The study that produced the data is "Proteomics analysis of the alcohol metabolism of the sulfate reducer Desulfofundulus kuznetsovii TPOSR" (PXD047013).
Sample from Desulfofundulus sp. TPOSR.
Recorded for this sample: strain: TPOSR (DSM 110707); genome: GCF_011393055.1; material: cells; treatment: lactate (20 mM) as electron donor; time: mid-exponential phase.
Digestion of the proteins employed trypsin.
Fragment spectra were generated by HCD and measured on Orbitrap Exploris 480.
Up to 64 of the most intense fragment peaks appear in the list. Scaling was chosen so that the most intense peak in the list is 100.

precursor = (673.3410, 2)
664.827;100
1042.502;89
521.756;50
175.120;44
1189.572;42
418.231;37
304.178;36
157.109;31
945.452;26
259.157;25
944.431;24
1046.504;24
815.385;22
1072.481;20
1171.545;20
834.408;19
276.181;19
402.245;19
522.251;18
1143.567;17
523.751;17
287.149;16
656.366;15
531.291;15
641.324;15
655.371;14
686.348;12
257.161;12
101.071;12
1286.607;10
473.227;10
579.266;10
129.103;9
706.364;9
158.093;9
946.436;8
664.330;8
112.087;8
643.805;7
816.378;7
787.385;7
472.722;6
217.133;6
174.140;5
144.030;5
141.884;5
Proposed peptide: RFPPGMEEQVR - firm
Explained intensity: 71% | Measured neutral mass: 1344.667 Da | Order not shown by the fragments: P4-M6
Marked peaks:
175.120 → y(1)
402.245 → y(3)
531.291 → y(4)
945.452 → y(8)
473.227 → y(8)^2+
1042.502 → y(9)
521.756 → y(9)^2+
1189.572 → y(10)
304.178 → b(2)
686.348 → b(6)
815.385 → b(7)
944.431 → b(8)
472.722 → b(8)^2+
1072.481 → b(9)
1171.545 → b(10)
157.109 → y(1)-H2O
158.093 → y(1)-NH3
257.161 → y(2)-NH3
287.149 → b(2)-NH3
276.181 → a(2)
1143.567 → a(10)
664.330 → prec-H2O^2+
664.827 → prec-NH3^2+
101.071 → Imm-Q
112.087 → Imm-R-NH3